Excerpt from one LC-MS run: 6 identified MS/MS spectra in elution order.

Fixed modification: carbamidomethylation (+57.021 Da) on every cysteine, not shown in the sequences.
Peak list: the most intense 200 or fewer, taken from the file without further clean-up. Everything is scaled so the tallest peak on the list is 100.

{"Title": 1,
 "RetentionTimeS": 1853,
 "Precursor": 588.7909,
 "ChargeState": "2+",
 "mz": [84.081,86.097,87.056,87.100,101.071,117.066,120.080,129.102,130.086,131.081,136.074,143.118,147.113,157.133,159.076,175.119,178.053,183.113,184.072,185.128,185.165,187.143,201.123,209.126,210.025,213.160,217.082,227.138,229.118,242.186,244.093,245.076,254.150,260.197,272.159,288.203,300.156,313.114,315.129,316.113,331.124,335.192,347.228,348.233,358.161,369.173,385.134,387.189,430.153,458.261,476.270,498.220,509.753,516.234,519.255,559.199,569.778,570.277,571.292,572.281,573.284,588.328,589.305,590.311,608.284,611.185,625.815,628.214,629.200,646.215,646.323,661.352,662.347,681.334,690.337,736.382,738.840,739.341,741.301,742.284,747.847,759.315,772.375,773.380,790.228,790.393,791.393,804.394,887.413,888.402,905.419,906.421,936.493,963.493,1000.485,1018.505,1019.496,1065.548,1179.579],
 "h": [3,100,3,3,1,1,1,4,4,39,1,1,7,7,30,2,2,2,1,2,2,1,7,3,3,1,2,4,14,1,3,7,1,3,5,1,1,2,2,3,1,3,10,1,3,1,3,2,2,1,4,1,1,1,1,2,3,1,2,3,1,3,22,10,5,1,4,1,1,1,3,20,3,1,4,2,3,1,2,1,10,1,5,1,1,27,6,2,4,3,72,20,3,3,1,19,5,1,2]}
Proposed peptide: SAIDEANESLK [very high, 99%]
Peak identities:
- imm(K-17), 84.081
- imm(L/I), 86.097
- imm(N), 87.056
- imm(L/I)+i, 87.100
- y1-18, 129.102
- y1-17, 130.086
- a2, 131.081
- y1, 147.113
- int(AI-28), 157.133
- b2, 159.076
- int(SL-18), 183.113
- int(AI), 185.128
- int(SL), 201.123
- int(ES), 217.082
- int(ID), 229.118
- y2-18, 242.186
- int(NE), 244.093
- int(DE), 245.076
- b3-18, 254.150
- y2, 260.197
- b3, 272.159
- int(AID), 300.156
- int(NES-18), 313.114
- int(EAN), 315.129
- int(DEA), 316.113
- int(NES), 331.124
- y3, 347.228
- y3+i, 348.233
- int(IDE), 358.161
- b4-18, 369.173
- b4, 387.189
- int(DEAN), 430.153
- y4-18, 458.261
- y4, 476.270
- b5-18, 498.220
- y9^2, 509.753
- b5, 516.234
- y6, 661.352
- y7-18, 772.375
- y7-18+i, 773.380
- y7, 790.393
- y7+i, 791.393
- y8-18, 887.413
- y8-17, 888.402
- y8, 905.419
- y8+i, 906.421
- y9-18, 1000.485
- y9, 1018.505

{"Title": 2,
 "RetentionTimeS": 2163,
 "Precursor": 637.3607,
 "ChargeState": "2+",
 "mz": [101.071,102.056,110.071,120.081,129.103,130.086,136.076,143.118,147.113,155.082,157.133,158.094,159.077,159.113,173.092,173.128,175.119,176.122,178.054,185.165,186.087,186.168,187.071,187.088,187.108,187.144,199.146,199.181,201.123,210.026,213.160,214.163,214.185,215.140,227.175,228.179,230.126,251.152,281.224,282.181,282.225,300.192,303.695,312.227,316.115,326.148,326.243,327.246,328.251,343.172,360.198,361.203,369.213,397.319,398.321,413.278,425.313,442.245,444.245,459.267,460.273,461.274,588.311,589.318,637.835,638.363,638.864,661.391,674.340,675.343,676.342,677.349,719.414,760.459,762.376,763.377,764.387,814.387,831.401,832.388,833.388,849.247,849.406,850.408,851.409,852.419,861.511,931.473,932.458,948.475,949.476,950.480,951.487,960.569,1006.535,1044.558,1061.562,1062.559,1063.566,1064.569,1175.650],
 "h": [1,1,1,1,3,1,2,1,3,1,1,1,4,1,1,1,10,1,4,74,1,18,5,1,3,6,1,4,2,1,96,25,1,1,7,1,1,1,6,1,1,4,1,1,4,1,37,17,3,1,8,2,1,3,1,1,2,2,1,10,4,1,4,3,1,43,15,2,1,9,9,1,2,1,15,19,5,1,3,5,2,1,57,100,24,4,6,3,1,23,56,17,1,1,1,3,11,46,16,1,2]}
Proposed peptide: VLLVSSSEVGQR [very high, 99%]
Peak identities:
- imm(Q), 101.071
- imm(E), 102.056
- y1-17, 158.094
- int(VS-28), 159.113
- y1, 175.119
- y1+i, 176.122
- a2, 185.165
- int(GQ), 186.087
- a2+i, 186.168
- int(VS), 187.108
- int(LL-28), 199.181
- b2, 213.160
- b2+i, 214.163
- int(LL), 227.175
- int(LL)+i, 228.179
- int(LVS-18), 282.181
- int(LVS), 300.192
- b3, 326.243
- b3+i, 327.246
- b3+2i, 328.251
- y3-17, 343.172
- y3, 360.198
- y3+i, 361.203
- a4, 397.319
- a4+i, 398.321
- int(LLVS), 413.278
- b4, 425.313
- y4-17, 442.245
- y4, 459.267
- y4+i, 460.273
- y4+2i, 461.274
- y5, 588.311
- y5+i, 589.318
- y6, 675.343
- y7, 762.376
- y8-18, 831.401
- y8, 849.406
- y9, 948.475
- y10, 1061.562

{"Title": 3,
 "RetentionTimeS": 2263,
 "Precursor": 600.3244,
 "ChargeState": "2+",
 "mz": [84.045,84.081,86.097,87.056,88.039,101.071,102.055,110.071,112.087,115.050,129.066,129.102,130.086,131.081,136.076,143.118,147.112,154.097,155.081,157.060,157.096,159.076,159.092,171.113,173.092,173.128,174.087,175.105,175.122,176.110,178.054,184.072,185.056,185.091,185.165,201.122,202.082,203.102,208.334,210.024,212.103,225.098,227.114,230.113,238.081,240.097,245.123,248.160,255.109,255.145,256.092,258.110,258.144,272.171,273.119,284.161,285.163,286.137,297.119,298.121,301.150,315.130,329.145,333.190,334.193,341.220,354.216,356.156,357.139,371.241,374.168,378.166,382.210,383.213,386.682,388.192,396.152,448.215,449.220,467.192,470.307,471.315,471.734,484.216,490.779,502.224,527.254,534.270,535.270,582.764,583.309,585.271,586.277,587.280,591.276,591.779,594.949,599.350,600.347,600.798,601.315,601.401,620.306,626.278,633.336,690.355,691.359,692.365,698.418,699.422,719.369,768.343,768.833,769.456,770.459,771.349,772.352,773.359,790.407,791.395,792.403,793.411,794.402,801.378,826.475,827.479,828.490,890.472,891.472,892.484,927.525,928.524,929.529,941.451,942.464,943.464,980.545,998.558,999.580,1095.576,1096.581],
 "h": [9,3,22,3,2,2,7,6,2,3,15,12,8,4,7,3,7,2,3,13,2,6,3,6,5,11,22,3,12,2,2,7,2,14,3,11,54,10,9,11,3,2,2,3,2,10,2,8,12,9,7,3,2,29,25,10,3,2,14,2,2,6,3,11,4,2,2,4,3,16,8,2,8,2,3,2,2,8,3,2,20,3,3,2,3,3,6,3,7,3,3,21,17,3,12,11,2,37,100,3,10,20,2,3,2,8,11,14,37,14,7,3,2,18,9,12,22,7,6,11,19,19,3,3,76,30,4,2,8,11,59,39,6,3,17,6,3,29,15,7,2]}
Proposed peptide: NSATGAVEVVPR [very high, 99%]
Peak identities:
- imm(E-18), 84.045
- a1, 87.056
- int(GA-28), 101.071
- imm(E), 102.055
- imm(R-17), 112.087
- int(GA), 129.066
- int(SA-28), 131.081
- int(AV-28), 143.118
- int(AT-18), 155.081
- int(SA), 159.076
- int(AV), 171.113
- int(AT), 173.092
- a2, 174.087
- b2-18, 184.072
- b2-17, 185.056
- b2, 202.082
- int(ATG-18), 212.103
- int(ATG), 230.113
- a3, 245.123
- b3-18, 255.109
- y2-17, 255.145
- b3-17, 256.092
- y2, 272.171
- b3, 273.119
- int(ATGA), 301.150
- y3-17, 354.216
- b4-18, 356.156
- b4-17, 357.139
- y3, 371.241
- b4, 374.168
- y4, 470.307
- b6-18, 484.216
- y10-18^2, 490.779
- b6, 502.224
- y6, 698.418
- y6+i, 699.422
- y7, 769.456
- y7+i, 770.459
- y8, 826.475
- y8+i, 827.479
- y8+2i, 828.490
- y9, 927.525
- y9+i, 928.524
- y9+2i, 929.529
- y10-18, 980.545
- y10, 998.558

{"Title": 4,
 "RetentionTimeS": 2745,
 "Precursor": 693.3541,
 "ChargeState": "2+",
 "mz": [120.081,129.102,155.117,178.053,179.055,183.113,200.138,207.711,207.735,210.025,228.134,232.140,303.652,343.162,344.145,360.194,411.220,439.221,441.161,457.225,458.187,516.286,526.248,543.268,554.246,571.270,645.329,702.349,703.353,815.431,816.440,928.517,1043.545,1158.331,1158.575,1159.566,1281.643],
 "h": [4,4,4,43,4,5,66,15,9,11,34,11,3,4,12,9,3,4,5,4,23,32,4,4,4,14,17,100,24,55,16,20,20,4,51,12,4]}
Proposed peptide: NLDDLLGEGVQGR [very high, 99%]
Peak identities:
- a2, 200.138
- b2, 228.134
- y2, 232.140
- b3, 343.162
- int(LDD), 344.145
- y3, 360.194
- b4-17, 441.161
- int(LDDL), 457.225
- b4, 458.187
- y5, 516.286
- b5-17, 554.246
- b5, 571.270
- y6, 645.329
- y7, 702.349
- y7+i, 703.353
- y8, 815.431
- y8+i, 816.440
- y9, 928.517
- y10, 1043.545
- y11, 1158.575

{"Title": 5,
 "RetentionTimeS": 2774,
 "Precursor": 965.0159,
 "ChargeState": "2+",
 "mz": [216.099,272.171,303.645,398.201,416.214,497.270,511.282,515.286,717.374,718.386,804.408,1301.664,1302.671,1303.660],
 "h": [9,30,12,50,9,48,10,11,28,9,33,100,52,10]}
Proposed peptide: SGAVTVIPVDSVSPLTGDSK [high, 90%]
Peak identities:
- b3, 216.099
- b5-18, 398.201
- b5, 416.214
- b6-18, 497.270
- b6, 515.286
- y7, 717.374
- y8, 804.408
- y13, 1301.664
- y13+i, 1302.671

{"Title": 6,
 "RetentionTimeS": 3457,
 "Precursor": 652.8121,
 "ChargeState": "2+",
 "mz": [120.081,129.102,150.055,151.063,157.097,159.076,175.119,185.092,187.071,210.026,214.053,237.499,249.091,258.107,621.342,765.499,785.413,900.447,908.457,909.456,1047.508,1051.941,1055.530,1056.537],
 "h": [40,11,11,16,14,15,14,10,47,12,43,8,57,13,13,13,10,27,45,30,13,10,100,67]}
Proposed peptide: DAAFDFSFSGLK [high, 90%]
Peak identities:
- imm(F), 120.081
- y1-18, 129.102
- a2, 159.076
- b2, 187.071
- b3, 258.107
- y7, 785.413
- y8, 900.447
- y9, 1047.508

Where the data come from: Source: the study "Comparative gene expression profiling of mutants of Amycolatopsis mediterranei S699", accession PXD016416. The material is from Amycolatopsis mediterranei S699. Conditions of this sample: material: cells. The protease here was trypsin. Instrument = Q Exactive.